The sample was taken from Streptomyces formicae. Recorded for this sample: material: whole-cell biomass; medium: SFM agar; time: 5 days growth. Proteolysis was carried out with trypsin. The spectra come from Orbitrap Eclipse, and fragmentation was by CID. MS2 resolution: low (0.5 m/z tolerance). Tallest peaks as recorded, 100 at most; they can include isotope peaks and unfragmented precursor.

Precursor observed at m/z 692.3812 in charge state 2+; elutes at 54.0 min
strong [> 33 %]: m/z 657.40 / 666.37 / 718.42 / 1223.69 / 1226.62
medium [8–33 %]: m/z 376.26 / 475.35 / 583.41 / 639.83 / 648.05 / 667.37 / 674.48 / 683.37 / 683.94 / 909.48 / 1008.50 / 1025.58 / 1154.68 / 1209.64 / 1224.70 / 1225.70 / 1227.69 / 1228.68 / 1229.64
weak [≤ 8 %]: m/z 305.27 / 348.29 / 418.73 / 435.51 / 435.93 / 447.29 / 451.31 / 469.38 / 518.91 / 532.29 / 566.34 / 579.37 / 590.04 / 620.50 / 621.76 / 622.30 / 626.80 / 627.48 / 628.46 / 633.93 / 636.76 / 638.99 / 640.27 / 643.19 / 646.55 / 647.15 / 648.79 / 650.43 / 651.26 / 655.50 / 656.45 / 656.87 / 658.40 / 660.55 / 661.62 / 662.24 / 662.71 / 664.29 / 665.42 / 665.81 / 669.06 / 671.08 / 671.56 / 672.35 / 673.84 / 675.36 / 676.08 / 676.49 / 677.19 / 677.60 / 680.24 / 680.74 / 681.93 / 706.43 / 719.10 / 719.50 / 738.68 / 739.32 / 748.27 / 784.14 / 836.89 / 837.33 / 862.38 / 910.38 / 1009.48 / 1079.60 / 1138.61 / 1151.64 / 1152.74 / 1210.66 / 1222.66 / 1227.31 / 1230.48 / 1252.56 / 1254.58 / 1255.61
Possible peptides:
- (+304.21)-AVGADSGYLAR | 99%
Formula: C54[13C]7H99N15[15N]2O19; Error: -0.0 ppm; Backbone bonds with an ion: 9 of 10; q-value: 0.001; From protein: Isochorismatase (KY5_6444c, A0A291QIP8); Protein positions: 10-20; Observed mass: 1382.748 Da
Marked peaks:
348.29 → a1
376.26 → b1
447.29 → a2
475.35 → b2
532.29 → b3
579.37 → y5
666.37 → y6
667.37 → y6 13C
683.37 → precursor-H2O++
718.42 → b5
862.38 → b7
909.48 → y9
910.38 → y9 13C
1008.50 → y10
1009.48 → y10 13C
1025.58 → b8
1138.61 → b9
1209.64 → b10
1210.66 → b10 13C